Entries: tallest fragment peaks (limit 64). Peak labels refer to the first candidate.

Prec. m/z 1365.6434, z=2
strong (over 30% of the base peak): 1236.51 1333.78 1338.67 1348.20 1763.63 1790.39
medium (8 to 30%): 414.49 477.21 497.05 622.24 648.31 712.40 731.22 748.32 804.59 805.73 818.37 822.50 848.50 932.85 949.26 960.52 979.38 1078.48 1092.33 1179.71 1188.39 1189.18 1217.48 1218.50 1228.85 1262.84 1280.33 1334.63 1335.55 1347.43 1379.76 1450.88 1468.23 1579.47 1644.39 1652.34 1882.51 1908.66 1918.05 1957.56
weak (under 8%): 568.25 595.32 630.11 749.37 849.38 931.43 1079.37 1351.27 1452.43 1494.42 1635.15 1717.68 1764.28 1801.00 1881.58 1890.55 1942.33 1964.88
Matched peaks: no ion series assigned
Proposed sequence: unassigned
Measured neutral mass: 2729.272 Da

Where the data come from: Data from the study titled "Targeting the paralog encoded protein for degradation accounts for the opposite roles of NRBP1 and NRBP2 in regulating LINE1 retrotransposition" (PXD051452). Organism(s): Homo sapiens. Sample details: strain: MCF-7; material: cells; extract: immunoprecipitate, in-gel trypsin digest. Digestion was done with trypsin. Low-resolution MS/MS; allow 0.5 m/z on fragment masses.